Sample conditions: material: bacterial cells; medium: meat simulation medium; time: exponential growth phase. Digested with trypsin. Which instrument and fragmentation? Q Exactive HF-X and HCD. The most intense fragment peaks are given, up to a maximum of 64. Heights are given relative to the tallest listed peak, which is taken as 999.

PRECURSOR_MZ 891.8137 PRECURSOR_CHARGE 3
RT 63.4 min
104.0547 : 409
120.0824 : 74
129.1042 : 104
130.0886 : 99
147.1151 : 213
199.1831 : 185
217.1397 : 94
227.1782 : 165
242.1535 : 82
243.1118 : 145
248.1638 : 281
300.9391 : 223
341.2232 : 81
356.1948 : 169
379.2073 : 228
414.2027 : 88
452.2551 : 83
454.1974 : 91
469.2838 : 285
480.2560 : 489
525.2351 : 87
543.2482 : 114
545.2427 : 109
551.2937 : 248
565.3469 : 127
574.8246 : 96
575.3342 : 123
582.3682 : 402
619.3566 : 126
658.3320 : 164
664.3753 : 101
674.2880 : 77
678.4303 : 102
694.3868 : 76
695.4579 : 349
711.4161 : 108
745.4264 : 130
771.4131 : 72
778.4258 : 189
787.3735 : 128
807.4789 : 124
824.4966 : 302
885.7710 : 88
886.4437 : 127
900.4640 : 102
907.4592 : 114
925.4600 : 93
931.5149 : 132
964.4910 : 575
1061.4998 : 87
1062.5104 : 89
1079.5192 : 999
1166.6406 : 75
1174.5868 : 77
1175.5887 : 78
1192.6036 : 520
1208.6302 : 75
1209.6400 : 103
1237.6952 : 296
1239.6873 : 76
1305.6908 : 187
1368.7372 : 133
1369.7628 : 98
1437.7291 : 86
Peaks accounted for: 147.1151 [y1+ +K] | 248.1638 [y2+ +T] | 379.2073 [y3+ +M] | 480.2560 [y4+ +T] | 551.2937 [y5+ +A] | 664.3753 [y6+ +L] | 778.4258 [y7+ +N] | 907.4592 [y8+ +E] | 964.4910 [y9+ +G] | 1079.5192 [y10+ +D] | 1192.6036 [y11+ +L] | 1305.6908 [y12+ +L] | 925.4600 [y18++] | 227.1782 [b2+ +LL] | 341.2232 [b3+ +N] | 469.2838 [b4+ +Q] | 582.3682 [b5+ +L] | 695.4579 [b6+ +I] | 824.4966 [b7+ +E] | 1237.6952 [b12+] | 1368.7372 [b13+ +M] | 129.1042 [y1-H2O+] | 130.0886 [y1-NH3+] | 1061.4998 [y10-H2O+] | 1174.5868 [y11-H2O+] | 1175.5887 [y11-NH3+] | 452.2551 [b4-NH3+] | 565.3469 [b5-NH3+] | 678.4303 [b6-NH3+] | 807.4789 [b7-NH3+] | 199.1831 [a2+] | 242.1535 [internal QL] | 243.1118 [internal NQ] | 356.1948 [internal LNQ] | 414.2027 [internal GENL] | 545.2427 [internal PTSGAM] | 104.0547 [imm. M] | 1062.5104 [y10-H2O+ iso1]
Proposed peptides:
  LLNQLIEPTSGAMLLDGENLATMTK, 99%
Elemental formula: C115H197N29O39S2
Calculated monoisotopic mass: 2672.3765 Da
Precursor mass error: +16.0 ppm
Explained intensity: 75%
Bonds covered: 19 of 24
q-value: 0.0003
Taxon: Brochothrix thermosphacta
Neutral mass: 2672.419 Da
Order taken from the database: P8-A12